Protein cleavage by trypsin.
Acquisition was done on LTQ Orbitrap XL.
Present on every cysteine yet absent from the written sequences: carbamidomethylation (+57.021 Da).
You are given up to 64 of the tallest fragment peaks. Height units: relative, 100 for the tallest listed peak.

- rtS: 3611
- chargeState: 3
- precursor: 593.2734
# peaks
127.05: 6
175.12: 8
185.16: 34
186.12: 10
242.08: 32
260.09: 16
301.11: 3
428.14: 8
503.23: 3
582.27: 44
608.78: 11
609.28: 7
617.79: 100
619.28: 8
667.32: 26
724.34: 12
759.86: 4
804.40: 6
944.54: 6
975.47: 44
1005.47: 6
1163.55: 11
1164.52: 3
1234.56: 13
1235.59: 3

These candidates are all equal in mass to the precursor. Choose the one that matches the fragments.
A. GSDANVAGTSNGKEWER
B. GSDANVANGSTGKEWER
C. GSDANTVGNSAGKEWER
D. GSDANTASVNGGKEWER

A: GSDANVAGTSNGKEWER. How many b and y ions match? 13 for A, 11 for B, 7 for C and 8 for D.

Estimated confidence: 99%
Fragment assignments:
  127.05 b2-H2O
  175.12 y1
  186.12 int(GK)
  242.08 b3-H2O
  260.09 b3
  301.11 int(DAN)
  428.14 b5-NH3
  503.23 y8++
  582.27 y10++
  608.78 y11-H2O++
  609.28 y11-NH3++
  617.79 y11++
  619.28 y4
  667.32 y12++
  724.34 y13++
  759.86 y14++
  804.40 y6
  1005.47 y8
  1163.55 y10
  1234.56 y11